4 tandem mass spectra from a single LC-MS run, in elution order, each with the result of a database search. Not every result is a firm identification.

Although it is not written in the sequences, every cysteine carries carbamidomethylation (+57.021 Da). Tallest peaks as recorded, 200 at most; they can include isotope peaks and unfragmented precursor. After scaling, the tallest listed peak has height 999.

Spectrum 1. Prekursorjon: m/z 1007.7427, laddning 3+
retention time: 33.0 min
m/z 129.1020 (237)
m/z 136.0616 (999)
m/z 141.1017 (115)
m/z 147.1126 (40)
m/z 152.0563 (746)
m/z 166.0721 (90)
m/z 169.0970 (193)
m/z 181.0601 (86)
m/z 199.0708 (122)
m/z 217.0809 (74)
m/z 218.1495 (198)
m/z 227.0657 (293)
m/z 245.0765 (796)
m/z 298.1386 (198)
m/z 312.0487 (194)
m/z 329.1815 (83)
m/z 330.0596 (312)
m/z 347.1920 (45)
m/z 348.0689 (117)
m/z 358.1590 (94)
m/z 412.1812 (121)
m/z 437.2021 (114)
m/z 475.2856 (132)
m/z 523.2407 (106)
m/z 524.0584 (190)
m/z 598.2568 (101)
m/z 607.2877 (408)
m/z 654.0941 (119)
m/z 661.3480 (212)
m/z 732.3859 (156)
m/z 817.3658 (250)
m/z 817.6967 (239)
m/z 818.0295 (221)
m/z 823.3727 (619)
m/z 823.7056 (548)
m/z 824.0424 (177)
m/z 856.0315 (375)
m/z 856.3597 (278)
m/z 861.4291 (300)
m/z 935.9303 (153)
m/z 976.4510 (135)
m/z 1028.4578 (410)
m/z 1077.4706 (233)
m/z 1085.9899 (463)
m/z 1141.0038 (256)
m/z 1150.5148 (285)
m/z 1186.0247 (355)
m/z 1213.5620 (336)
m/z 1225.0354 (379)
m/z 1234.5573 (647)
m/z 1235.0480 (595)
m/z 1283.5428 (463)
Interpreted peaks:
y(1)-H2O	129.1020
y(1)	147.1126
a(2)	217.0809
y(2)	218.1495
b(2)-H2O	227.0657
b(2)	245.0765
PAE internal	298.1386
y(3)-H2O	329.1815
y(3)	347.1920
b(3)	358.1590
PAEN internal	412.1812
b(4)-H2O	437.2021
y(4)	475.2856
y(10)-H3PO4(2+)	523.2407
y(12)-H3PO4(2+)	607.2877
y(6)	661.3480
y(7)	732.3859
y(8)	861.4291
y(9)	976.4510
y(12)-H3PO4	1213.5620
y(24)-H3PO4(2+)	1283.5428
Rank 1: EDLPAENGETKTEES(ph)PAS(ph)DEAGEKEAK
ID confidence: likely, 75%
Lower-ranked matches: EDLPAENGETKT(ph)EESPAS(ph)DEAGEKEAK, long shot, 5%; EDLPAENGET(ph)KTEESPAS(ph)DEAGEKEAK, long shot, 5%

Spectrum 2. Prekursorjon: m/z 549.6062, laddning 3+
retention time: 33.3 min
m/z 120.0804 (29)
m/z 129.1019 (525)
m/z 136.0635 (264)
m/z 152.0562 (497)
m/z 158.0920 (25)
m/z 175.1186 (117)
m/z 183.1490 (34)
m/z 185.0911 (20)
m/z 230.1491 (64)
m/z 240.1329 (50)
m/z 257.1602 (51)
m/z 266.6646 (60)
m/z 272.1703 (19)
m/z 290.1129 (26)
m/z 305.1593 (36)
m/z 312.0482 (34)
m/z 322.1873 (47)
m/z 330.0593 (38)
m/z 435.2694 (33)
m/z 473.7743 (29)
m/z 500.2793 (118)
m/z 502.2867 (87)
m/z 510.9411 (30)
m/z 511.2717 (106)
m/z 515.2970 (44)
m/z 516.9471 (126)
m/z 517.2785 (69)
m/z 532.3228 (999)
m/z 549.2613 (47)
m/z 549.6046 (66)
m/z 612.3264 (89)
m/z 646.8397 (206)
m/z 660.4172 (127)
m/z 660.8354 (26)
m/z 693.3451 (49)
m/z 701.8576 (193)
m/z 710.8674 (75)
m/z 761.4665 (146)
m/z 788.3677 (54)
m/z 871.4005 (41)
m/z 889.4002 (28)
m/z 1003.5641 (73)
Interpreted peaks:
b(2)-H2O(2+)	120.0804
y(1)-NH3	158.0920
y(1)	175.1186
TK internal	230.1491
b(2)-NH3	240.1329
b(2)	257.1602
y(4)(2+)	266.6646
y(2)-NH3	305.1593
y(2)	322.1873
y(3)	435.2694
y(8)(2+)	473.7743
y(9)(2+)	502.2867
y(4)-NH3	515.2970
precursor-H3PO4(3+)	516.9471
precursor-H3PO4(3+) 13C	517.2785
y(4)	532.3228
precursor(3+)	549.6046
y(11)(2+)	612.3264
y(12)-H3PO4(2+)	646.8397
y(5)	660.4172
y(13)-H3PO4(2+)	710.8674
y(6)	761.4665
b(8)-H3PO4	788.3677
y(9)	1003.5641
Rank 1: KQS(ph)GYGGQTKPIFR
ID confidence: near certain, 99%
Lower-ranked matches: n/a
Theoretical neutral mass: 1645.7978 Da | Explained intensity: 56% | Backbone bonds with an ion: 10 of 13

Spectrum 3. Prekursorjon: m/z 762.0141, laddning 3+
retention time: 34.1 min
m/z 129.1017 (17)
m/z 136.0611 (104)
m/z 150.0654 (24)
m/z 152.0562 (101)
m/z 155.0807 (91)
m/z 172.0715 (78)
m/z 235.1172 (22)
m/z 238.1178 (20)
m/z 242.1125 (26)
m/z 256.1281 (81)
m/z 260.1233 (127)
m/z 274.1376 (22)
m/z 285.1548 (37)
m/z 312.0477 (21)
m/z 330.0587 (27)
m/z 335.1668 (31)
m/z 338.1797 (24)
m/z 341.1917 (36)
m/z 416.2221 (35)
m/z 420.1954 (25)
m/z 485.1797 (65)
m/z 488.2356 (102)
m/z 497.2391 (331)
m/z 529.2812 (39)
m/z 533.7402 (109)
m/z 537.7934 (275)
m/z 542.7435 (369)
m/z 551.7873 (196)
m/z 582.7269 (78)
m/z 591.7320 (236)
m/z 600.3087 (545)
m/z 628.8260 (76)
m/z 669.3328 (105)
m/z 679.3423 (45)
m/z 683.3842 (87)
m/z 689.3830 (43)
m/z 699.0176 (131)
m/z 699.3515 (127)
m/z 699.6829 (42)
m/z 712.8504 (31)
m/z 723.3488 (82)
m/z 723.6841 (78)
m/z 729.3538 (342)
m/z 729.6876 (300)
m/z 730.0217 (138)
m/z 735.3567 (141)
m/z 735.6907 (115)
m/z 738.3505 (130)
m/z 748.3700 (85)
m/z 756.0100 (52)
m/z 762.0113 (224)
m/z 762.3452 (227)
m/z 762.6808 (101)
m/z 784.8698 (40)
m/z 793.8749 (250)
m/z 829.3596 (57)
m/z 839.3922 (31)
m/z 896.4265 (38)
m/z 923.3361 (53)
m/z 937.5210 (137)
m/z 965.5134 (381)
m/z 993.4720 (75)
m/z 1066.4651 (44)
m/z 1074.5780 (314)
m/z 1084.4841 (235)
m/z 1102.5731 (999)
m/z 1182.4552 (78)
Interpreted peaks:
PG internal	155.0807
b(2)	172.0715
HP internal	235.1172
PGT-H2O internal	238.1178
y(3)-H2O	242.1125
PGT internal	256.1281
y(3)	260.1233
b(3)	285.1548
y(7)-H3PO4(2+)	335.1668
PSR internal	341.1917
y(4)	416.2221
PGGAH internal	420.1954
y(11)-H3PO4(2+)	542.7435
b(11)(2+)	551.7873
y(11)-H2O(2+)	582.7269
y(11)(2+)	591.7320
y(6)	600.3087
b(13)(2+)	628.8260
y(7)-H3PO4	669.3328
b(6)	683.3842
precursor-H3PO4(3+)	729.3538
precursor-H3PO4(3+) 13C	729.6876
precursor-H3PO4(3+) 13C2	730.0217
precursor-H2O(3+)	756.0100
precursor(3+)	762.0113
precursor(3+) 13C	762.3452
precursor(3+) 13C2	762.6808
b(16)-H3PO4(2+)	793.8749
y(8)-H3PO4	829.3596
a(10)	937.5210
b(10)	965.5134
a(11)	1074.5780
y(11)-H3PO4	1084.4841
b(11)	1102.5731
y(11)	1182.4552
Rank 1: GNLELRPGGAHPGTCS(ph)PSRPGS
ID confidence: near certain, 99%
Lower-ranked matches: n/a
Theoretical neutral mass: 2283.0216 Da | Explained intensity: 70% | Backbone bonds with an ion: 9 of 21

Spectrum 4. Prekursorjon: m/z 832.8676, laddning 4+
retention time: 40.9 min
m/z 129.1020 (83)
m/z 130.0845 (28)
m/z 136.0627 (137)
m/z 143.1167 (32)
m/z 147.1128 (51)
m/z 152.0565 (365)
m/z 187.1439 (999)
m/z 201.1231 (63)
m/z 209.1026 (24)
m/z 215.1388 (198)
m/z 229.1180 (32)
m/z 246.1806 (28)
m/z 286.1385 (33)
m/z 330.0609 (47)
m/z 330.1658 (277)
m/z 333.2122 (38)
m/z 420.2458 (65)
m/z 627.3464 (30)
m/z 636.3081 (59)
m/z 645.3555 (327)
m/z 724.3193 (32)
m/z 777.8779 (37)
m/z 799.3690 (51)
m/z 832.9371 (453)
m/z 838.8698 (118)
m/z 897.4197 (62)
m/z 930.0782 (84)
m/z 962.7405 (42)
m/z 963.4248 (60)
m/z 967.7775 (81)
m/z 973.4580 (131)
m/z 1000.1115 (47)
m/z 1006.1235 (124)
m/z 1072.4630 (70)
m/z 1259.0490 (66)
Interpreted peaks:
y(1)-H2O	129.1020
y(1)-NH3	130.0845
y(1)	147.1128
a(2)	187.1439
ID-CO internal	201.1231
AH internal	209.1026
b(2)	215.1388
ID internal	229.1180
y(2)	246.1806
DLG internal	286.1385
b(3)	330.1658
y(3)	333.2122
y(4)	420.2458
y(6)-H2O	627.3464
y(6)	645.3555
y(13)-NH3(2+)	724.3193
b(16)-H3PO4(2+)	777.8779
y(15)(2+)	838.8698
y(27)(3+)	962.7405
y(8)	963.4248
Rank 1: TIDLGAAAHYTGDKAS(ph)PDQNASTHT(ph)PQSSVK
ID confidence: likely, 65%
Lower-ranked matches: TIDLGAAAHYT(ph)GDKASPDQNASTHT(ph)PQSSVK, long shot, 10%; TIDLGAAAHYTGDKAS(ph)PDQNAS(ph)THTPQSSVK, long shot, 5%

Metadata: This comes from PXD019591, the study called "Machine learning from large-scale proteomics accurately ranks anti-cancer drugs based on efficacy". Organism: Homo sapiens. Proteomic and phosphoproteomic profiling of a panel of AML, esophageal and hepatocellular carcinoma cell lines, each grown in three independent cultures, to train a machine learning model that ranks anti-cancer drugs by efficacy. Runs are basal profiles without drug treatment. Conditions of this sample: material: cancer cell line. Cleaved with trypsin. The data come from Q Exactive Plus.